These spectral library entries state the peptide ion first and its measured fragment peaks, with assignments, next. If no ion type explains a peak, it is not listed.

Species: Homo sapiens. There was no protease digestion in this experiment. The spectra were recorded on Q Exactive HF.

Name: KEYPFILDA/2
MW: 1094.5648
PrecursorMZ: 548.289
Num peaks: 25
84.045 28 immonium E-H2O
84.081 113 immonium K-NH3
86.097 999 immonium L/I
90.056 118 y1
102.055 26 immonium E
120.081 278 immonium F
136.076 88 immonium Y
187.072 159 y2-H2O
201.123 42 internal LD-CO
205.082 440 y2
229.119 196 internal LD
233.164 48 internal FI-CO
245.129 89 internal PF
261.160 105 internal FI
318.166 58 y3
358.211 86 internal PFI
403.196 32 b3-H2O
421.209 111 b3
471.298 36 internal PFIL
518.261 37 b4
586.323 49 internal PFILD
665.331 397 b5
760.402 39 b6-H2O
778.416 631 b6
891.494 71 b7
Est. probability: 0.99